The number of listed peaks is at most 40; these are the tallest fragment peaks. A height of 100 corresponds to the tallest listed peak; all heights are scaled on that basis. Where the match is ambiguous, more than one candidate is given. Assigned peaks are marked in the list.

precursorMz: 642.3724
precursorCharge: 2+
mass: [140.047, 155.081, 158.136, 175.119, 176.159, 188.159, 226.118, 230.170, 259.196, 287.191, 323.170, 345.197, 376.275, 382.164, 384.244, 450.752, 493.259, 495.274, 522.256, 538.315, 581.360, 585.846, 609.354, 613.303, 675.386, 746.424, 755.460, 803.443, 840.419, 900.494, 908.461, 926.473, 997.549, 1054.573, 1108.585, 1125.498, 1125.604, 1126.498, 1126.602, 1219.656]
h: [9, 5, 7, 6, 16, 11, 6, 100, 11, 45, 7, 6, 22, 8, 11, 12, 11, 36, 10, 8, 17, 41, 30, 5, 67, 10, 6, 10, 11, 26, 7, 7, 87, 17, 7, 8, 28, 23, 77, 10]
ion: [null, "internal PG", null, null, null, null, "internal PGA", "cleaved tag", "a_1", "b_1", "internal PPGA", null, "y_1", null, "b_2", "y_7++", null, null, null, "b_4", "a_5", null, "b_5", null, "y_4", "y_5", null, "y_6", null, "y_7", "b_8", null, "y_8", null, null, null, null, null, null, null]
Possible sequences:
1. [TMT6plex]-GPPGAP[Oxidation]GEK[TMT6plex], probability 0.70
2. something unlisted, probability 0.30

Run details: Sample: Nematostella vectensis. Sample conditions: material: decellularized mesoglea (extracellular matrix). The protease here was trypsin. Instrument of acquisition: Q Exactive.